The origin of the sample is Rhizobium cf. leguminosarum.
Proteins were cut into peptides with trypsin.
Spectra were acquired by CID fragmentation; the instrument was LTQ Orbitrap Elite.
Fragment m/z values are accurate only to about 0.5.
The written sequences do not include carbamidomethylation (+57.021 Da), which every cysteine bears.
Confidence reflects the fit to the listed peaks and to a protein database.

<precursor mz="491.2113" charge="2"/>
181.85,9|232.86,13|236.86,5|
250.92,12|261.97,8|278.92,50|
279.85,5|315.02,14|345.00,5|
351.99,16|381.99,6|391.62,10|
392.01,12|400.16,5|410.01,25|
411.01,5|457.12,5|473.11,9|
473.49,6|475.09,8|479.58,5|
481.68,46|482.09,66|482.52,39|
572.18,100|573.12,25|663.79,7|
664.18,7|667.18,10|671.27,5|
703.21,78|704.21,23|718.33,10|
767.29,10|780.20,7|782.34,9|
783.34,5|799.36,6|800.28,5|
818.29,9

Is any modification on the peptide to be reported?
None.

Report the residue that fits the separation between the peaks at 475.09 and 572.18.
Between the peaks lies a gap of 97.09, matching proline (P), for which the residue mass is 97.05.

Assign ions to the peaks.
[(315.02, "y3"), (475.09, "y4"), (572.18, "y5"), (703.21, "y6"), (351.99, "y6++"), (818.29, "y7"), (278.92, "b2"), (410.01, "b3"), (667.18, "b5"), (457.12, "y4-H2O"), (261.97, "b2-NH3"), (392.01, "b3-H2O"), (250.92, "a2"), (381.99, "a3"), (482.09, "precursor-H2O++"), (411.01, "b3 iso1"), (573.12, "y5 iso1"), (704.21, "y6 iso1")]

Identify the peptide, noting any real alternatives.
{"YDMPCPAK": 0.99}

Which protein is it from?
Proline iminopeptidase (A4A59_17765, A0A154IIX5, Rhizobium leguminosarum), residues 268 to 275; it is shared, with other genes numbering 12.